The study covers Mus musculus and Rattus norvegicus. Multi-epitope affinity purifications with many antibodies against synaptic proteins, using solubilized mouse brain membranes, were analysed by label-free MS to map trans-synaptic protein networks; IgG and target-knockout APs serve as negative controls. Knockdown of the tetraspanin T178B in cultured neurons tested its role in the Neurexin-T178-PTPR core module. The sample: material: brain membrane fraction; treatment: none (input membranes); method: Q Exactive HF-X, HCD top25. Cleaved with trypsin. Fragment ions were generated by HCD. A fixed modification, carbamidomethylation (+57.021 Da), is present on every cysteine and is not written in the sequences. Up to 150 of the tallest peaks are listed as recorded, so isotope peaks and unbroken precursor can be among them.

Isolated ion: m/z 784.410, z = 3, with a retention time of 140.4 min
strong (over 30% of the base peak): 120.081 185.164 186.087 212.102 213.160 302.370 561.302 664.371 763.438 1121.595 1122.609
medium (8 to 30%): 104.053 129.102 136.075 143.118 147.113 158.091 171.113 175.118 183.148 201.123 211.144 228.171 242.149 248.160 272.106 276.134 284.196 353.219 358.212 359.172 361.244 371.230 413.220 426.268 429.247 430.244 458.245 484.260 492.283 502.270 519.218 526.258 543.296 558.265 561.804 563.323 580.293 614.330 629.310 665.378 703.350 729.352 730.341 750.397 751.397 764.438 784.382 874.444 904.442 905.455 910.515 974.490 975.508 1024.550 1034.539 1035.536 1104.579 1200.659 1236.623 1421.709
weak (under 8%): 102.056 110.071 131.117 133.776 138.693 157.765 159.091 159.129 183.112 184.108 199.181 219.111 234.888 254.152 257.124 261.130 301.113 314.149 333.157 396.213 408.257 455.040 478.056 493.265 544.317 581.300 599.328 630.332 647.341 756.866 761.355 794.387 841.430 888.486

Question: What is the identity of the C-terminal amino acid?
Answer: K, that is, lysine.

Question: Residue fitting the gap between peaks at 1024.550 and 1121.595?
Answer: That is a gap of 97.045, so it matches proline (P) (residue mass 97.053).

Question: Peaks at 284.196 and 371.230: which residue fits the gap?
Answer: The gap equals 87.034 and corresponds to serine (S), which has a residue mass of 87.032.

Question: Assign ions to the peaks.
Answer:
- y_1, 147.113
- y_2, 248.160
- y_3, 361.244
- y_4, 492.283
- y_5, 563.323
- y_6, 664.371
- y_7, 763.438
- y_8, 910.515
- y_9, 1024.550
- y_10, 1121.595
- y_10 2+, 561.302
- y_11, 1236.623
- y_13, 1421.709
- b_2, 213.160
- b_3, 284.196
- b_4, 371.230
- b_5, 502.270
- b_6, 599.328
- y_1-H2O, 129.102
- y_6-NH3, 647.341
- y_10-NH3, 1104.579
- b_4-H2O, 353.219
- b_5-H2O, 484.260
- a_2, 185.164
- internal-VA-CO, 143.118
- internal-AN-CO, 158.091
- internal-VA, 171.113
- internal-VT-H2O, 183.112
- internal-PL-CO, 183.148
- internal-PN-CO, 184.108
- internal-AN, 186.087
- internal-VT, 201.123
- internal-PL, 211.144
- internal-PN, 212.102
- internal-FA, 219.111
- internal-ANA, 257.124
- internal-NAD, 301.113
- internal-FAN, 333.157
- internal-PLF, 358.212
- internal-PNF, 359.172
- internal-PLFA, 429.247
- internal-PNFV, 458.245
- internal-PLFAN, 543.296
- internal-PLFANA, 614.330
- internal-PNFVTA, 630.332
- immonium M, 104.053
- immonium F, 120.081
- y_10 2+ 13C, 561.804
- y_6 13C, 665.378
- y_7 13C, 764.438
- y_10 13C, 1122.609

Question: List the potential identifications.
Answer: {"LVASMPLFANADPNFVTAMLTK": "99%"}

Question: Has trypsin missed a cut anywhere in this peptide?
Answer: No missed sites.